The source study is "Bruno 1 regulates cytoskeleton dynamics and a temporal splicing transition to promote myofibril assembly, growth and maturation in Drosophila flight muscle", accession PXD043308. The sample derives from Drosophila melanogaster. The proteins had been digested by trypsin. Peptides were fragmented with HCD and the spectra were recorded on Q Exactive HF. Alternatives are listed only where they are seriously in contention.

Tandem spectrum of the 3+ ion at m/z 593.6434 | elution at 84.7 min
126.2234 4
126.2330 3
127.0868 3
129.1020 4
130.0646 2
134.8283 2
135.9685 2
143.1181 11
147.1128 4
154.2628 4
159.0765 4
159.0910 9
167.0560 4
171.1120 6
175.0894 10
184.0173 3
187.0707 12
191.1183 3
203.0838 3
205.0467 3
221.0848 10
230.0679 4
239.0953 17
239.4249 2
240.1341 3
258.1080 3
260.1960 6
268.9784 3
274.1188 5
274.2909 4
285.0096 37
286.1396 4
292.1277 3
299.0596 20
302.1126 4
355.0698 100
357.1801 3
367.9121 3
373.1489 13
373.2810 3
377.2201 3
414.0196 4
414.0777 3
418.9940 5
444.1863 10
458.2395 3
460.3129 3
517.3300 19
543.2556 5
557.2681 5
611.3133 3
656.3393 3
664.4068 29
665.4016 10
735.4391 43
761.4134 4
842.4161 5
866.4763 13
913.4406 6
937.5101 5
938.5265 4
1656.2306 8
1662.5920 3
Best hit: VADWALGEAMAFGSLLK - 99%
Error: +0.6 ppm | Intensity explained: 38% | Bond coverage: 13 of 16 | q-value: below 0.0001 | From protein: 2-oxoglutarate dehydrogenase, mitochondrial (Ogdh1, A8JNU6) | Protein's organism: Drosophila melanogaster | Observed mass: 1777.908 Da | Order not fixed by the main ion series: V1-A2, W4-A5, G7-E8
Fragment assignments: 129.1020 -> y1-H2O, 143.1181 -> a2, 147.1128 -> y1, 159.0910 -> immonium W, 171.1120 -> b2, 258.1080 -> internal GEA, 260.1960 -> y2, 274.1188 -> internal FGS-H2O, 286.1396 -> b3, 292.1277 -> internal FGS, 373.1489 -> internal ADW, 373.2810 -> y3, 444.1863 -> internal ADWA, 460.3129 -> y4, 517.3300 -> y5, 543.2556 -> b5, 656.3393 -> b6, 664.4068 -> y6, 735.4391 -> y7, 866.4763 -> y8, 913.4406 -> b9, 937.5101 -> y9